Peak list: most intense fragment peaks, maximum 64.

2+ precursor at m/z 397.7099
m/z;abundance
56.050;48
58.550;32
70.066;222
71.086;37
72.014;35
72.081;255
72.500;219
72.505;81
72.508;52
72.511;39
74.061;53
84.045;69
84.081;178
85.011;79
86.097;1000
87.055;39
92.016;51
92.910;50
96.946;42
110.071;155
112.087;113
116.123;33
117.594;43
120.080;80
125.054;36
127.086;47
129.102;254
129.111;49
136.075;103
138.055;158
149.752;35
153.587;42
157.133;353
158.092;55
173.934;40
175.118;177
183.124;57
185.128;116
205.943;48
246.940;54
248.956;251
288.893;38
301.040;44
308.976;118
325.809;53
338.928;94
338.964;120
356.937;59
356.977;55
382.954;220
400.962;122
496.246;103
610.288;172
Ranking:
- LANSSFR | fair, 80%
Precursor neutral mass: 793.405 Da
Annotation:
86.097	imm(L/I)
87.055	imm(N)
112.087	imm(R-NH3)
120.080	imm(F)
157.133	a(2)
158.092	y(1)-NH3
175.118	y(1)
185.128	b(2)
496.246	y(4)
610.288	y(5)

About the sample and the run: In terms of species, the sample is from Nitrospira moscoviensis. Experimental condition: run type: fraction series; strain: M-1; genome: NZ_CP011801.1; material: cells; medium: NOB mineral salts medium with nitrite; setting: membrane bioreactor, steady state; extract: soluble protein fraction, high pH reversed-phase fractionated; fraction: high pH fraction 3. Cleaved with trypsin. Recorded on Q Exactive.